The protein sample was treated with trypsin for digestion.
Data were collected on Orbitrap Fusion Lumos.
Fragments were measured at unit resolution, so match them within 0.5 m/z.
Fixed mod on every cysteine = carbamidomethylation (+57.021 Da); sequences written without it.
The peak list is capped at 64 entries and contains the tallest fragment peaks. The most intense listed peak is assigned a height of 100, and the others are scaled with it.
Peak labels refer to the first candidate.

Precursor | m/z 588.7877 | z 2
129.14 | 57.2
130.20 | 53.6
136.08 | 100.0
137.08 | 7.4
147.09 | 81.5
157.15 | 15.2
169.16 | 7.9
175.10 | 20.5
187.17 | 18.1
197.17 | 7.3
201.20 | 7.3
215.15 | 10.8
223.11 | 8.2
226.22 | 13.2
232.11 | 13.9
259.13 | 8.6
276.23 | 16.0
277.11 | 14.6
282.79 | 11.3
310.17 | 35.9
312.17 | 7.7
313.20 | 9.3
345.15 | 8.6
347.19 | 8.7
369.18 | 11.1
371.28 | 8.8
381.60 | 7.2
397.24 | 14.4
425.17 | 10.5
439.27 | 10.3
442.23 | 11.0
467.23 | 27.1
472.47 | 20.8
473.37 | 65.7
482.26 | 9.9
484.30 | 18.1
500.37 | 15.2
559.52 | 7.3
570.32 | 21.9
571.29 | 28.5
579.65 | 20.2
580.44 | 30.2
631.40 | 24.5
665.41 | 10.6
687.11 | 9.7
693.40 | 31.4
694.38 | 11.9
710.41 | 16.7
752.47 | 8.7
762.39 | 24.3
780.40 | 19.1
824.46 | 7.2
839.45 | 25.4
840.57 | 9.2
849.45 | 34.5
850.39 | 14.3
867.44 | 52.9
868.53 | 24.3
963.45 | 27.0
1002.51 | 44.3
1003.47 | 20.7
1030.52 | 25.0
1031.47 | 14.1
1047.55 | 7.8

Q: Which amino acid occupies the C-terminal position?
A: Lysine, i.e. K.

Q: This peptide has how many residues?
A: It contains 9 residues.

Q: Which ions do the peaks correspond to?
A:
y1 +K: 147.09
y2 +Y: 310.17
y3 +S: 397.24
y4 +S: 484.30
y6 +PE: 710.41
b3 +RFY: 467.23
b4++ +P: 282.79
b5 +E: 693.40
b6 +S: 780.40
b7 +S: 867.44
b8 +Y: 1030.52
b6-H2O: 762.39
b7-H2O: 849.45
a2: 276.23
a3: 439.27
a5: 665.41
a7: 839.45
a1 or y1-H2O: 129.14
a8 or y8-H2O: 1002.51
immonium Y: 136.08
b5 iso1: 694.38
b7 iso1: 868.53
b8 iso1: 1031.47

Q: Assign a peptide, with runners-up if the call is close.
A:
  RFYPESSYK - near certain